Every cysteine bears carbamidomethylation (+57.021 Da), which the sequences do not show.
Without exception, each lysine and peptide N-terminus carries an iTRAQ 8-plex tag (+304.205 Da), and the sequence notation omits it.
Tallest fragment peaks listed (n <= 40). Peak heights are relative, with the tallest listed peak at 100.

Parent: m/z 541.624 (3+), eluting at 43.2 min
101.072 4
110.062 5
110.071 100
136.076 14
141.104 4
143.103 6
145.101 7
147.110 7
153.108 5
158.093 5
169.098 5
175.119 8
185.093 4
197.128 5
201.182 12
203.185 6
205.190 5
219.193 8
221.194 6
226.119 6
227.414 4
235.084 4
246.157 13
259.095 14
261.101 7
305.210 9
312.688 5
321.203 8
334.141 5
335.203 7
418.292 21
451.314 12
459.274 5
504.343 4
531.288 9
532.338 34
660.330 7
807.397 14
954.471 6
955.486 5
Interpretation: LNHFFEGVEAR (prob. 99%)
Elemental formula: C67[13C]7H111N20[15N]O20
Intensity explained: 58%
Bond coverage: 8 of 10
Measured neutral mass: 1621.850 Da
Stretches of unproven order: G7-E9
Matched peaks: y1+ = 175.119 | y2+ = 246.157 | y5+ = 531.288 | y6+ = 660.330 | y7+ = 807.397 | y8+ = 954.471 | b1+ = 418.292 | b2+ = 532.338 | b3++ = 335.203 | y1-NH3+ = 158.093 | a2+ = 504.343 | int(FEG) = 334.141 | imm(H) = 110.071 | tag ion = 305.210

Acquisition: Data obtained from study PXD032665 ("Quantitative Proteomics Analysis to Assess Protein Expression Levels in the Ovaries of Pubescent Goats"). Species: Capra hircus. Sample details: strain: Anhui white goat; material: ovary; itraq mix: prepubertal and pubertal ovaries. The sample was digested using trypsin. The instrument was Q Exactive HF.